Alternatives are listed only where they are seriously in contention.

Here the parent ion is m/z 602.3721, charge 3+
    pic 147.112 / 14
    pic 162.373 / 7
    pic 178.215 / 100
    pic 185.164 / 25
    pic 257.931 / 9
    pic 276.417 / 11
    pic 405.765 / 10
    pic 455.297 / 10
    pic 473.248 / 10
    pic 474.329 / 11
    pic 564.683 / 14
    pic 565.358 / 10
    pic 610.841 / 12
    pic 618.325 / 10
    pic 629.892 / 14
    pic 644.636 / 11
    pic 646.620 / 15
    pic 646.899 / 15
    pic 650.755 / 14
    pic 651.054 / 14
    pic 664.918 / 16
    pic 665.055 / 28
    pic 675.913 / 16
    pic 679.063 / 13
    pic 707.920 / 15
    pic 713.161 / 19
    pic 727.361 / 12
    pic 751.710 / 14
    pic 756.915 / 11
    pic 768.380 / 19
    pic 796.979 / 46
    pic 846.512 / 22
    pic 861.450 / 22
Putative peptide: IVK[GG]ANKLDHVVTIIK, 90%
PTMs: a diglycine remnant of ubiquitin on K3
Formula: C82H145N23O22
Mass error: +0.6 ppm
Matched intensity: 24%
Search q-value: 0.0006
Source protein: Protein arginine N-methyltransferase 1 (PRMT1, Q99873)
Taxon: Homo sapiens
Precursor neutral mass: 1804.094 Da
Fragment assignments:
    pic 147.112 / 14 y1+
    pic 162.373 / 7 none
    pic 178.215 / 100 none
    pic 185.164 / 25 a2+
    pic 257.931 / 9 none
    pic 276.417 / 11 none
    pic 405.765 / 10 none
    pic 455.297 / 10 b3+
    pic 473.248 / 10 none
    pic 474.329 / 11 y4+
    pic 564.683 / 14 none
    pic 565.358 / 10 none
    pic 610.841 / 12 none
    pic 618.325 / 10 none
    pic 629.892 / 14 none
    pic 644.636 / 11 none
    pic 646.620 / 15 none
    pic 646.899 / 15 none
    pic 650.755 / 14 none
    pic 651.054 / 14 none
    pic 664.918 / 16 none
    pic 665.055 / 28 none
    pic 675.913 / 16 y12++
    pic 679.063 / 13 none
    pic 707.920 / 15 none
    pic 713.161 / 19 none
    pic 727.361 / 12 none
    pic 751.710 / 14 none
    pic 756.915 / 11 none
    pic 768.380 / 19 none
    pic 796.979 / 46 y13++
    pic 846.512 / 22 y14++
    pic 861.450 / 22 none

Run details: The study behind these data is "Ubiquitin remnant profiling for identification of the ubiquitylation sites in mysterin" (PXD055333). The biological material was derived from Homo sapiens. Recorded for this sample: strain: HEK293T; material: cells; genotype: mysterin wild type overexpression; extract: K-ε-GG ubiquitin remnant peptide enrichment. The sample was digested using trypsin. MS2 spectra: HCD, acquired on Orbitrap Fusion Lumos.